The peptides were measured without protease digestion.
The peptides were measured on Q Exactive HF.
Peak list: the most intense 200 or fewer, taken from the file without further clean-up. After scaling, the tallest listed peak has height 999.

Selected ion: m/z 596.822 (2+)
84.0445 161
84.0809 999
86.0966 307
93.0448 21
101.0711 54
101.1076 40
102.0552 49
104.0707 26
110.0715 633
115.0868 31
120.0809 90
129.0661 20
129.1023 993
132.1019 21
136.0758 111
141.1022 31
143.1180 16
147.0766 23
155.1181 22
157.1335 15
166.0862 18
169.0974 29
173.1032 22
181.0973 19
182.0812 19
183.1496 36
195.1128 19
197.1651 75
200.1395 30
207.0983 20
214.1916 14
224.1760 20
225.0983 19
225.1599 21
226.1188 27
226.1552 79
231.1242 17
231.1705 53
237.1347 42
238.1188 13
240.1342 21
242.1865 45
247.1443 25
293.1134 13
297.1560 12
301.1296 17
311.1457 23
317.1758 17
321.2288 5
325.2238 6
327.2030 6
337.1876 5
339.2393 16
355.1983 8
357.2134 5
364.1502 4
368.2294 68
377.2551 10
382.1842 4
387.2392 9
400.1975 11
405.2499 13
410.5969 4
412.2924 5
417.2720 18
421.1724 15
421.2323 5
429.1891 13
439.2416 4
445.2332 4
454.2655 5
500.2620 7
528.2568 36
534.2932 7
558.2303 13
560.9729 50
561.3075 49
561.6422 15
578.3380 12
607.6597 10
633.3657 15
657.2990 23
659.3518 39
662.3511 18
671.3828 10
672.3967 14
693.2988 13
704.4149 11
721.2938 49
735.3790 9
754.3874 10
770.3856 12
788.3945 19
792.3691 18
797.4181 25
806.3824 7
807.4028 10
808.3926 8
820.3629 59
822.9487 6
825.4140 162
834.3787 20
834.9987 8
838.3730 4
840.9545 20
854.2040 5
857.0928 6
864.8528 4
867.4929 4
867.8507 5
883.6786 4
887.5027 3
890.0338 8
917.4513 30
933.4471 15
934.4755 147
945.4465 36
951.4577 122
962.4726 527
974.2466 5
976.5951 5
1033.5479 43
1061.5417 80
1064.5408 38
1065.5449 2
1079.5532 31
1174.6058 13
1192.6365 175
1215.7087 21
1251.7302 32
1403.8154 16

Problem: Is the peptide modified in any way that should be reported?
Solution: No modification to report.

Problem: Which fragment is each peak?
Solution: 132.1019 [y1], 231.1705 [y2], 368.2294 [y3], 659.3518 [y6], 788.3945 [y7], 951.4577 [y8], 1064.5408 [y9], 242.1865 [b2], 405.2499 [b3], 534.2932 [b4], 662.3511 [b6], 825.4140 [b7], 962.4726 [b8], 1061.5417 [b9], 770.3856 [y7-18], 933.4471 [y8-18], 224.1760 [b2-18], 225.1599 [b2-17], 387.2392 [b3-18], 807.4028 [b7-18], 808.3926 [b7-17], 945.4465 [b8-17], 101.1076 [a1], 214.1916 [a2], 377.2551 [a3], 797.4181 [a7], 934.4755 [a8], 1033.5479 [a9], 1192.6365 [precursor], 400.1975 [int YHV], 421.1724 [int YEGA], 429.1891 [int GAYH], 84.0445 [imm(E-18)], 84.0809 [imm(K-17)], 86.0966 [imm(L/I)], 102.0552 [imm(E)], 110.0715 [imm(H)], 136.0758 [imm(Y)], 1065.5449 [y9 isotope]

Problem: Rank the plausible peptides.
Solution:
#1 KIYEGAYHVL (99%)

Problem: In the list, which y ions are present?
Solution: y1, y2, y3, y6, y7, y8 and y9.

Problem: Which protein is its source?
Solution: Monoglyceride lipase (MGLL, Q99685, Homo sapiens), residues 262 to 271.

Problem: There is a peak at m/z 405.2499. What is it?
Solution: At m/z 405.2499 the ion is b3, which denotes the first 3 residues (KIY), charge 1+.

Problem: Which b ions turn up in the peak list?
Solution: b2, b3, b4, b6, b7, b8 and b9.